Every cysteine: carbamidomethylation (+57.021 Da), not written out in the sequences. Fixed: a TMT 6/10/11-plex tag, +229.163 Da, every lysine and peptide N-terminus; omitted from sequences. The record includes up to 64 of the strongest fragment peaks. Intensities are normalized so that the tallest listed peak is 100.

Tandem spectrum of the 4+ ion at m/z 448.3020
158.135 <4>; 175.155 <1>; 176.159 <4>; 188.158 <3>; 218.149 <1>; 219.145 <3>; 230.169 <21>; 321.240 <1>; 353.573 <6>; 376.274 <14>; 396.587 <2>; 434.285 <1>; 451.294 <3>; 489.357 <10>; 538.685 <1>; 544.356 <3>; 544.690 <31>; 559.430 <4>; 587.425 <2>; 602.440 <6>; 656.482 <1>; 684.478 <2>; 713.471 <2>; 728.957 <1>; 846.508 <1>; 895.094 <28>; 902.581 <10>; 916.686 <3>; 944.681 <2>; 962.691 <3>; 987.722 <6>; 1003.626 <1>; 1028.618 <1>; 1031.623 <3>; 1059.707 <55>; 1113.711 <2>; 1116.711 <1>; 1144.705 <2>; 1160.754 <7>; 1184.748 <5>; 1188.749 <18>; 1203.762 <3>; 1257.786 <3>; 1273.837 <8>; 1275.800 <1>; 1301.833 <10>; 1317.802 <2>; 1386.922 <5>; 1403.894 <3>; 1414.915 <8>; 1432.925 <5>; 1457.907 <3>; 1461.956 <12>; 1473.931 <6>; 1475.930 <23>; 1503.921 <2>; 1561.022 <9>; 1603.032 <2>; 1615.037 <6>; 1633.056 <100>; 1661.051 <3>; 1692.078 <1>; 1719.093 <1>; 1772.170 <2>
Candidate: KKDELIK (0.60); or KKDELLK (0.40)
Mass alone cannot separate the I and L versions.
Fragment assignments for the first candidate: intact tag = 230.17, y_1 = 376.27, y_2 = 489.36, a_1 = 559.43, b_1 = 587.43, y_3 = 602.44, y_4-H2O = 713.47, y_5 = 846.51, a_2 = 916.69, b_2 = 944.68, b_3 = 1059.71, a_4 = 1160.75, b_4 = 1188.75, y_6 = 1203.76, a_5 = 1273.84, b_5 = 1301.83, a_6 = 1386.92, b_6 = 1414.92

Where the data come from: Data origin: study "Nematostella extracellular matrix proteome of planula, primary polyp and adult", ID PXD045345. Sample source (organism): Nematostella vectensis. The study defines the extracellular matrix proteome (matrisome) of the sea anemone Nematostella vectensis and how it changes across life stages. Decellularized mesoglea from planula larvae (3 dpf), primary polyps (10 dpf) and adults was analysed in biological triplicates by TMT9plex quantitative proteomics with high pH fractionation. Conditions of this sample: material: decellularized mesoglea (extracellular matrix). For digestion, trypsin was used. Run on Q Exactive.